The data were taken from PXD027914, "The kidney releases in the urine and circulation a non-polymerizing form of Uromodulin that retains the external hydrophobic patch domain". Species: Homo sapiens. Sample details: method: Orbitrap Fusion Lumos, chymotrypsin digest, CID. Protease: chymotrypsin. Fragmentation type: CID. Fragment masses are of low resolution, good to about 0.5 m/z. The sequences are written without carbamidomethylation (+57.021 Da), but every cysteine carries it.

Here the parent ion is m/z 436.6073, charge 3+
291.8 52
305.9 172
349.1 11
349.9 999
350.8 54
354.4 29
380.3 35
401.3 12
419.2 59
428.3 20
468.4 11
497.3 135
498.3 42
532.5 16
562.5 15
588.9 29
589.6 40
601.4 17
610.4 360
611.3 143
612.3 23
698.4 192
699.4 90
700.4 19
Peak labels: 698.4 -> y6 | 349.9 -> y6^2+ | 497.3 -> b5 | 610.4 -> b6 | 305.9 -> b6^2+ | 354.4 -> b7^2+ | 588.9 -> b11^2+ | 498.3 -> b5 isotope | 611.3 -> b6 isotope | 699.4 -> y6 isotope
Peptide: RVPSGLPDLKLL (confidence 99%)
Modified residues: none; Chemical formula: C60H106N16O16; Error: +2.1 ppm; Bonds covered: 4 of 11; Source protein: Biglycan (BGN, P21810); Residues: 291-302; Observed mass: 1306.800 Da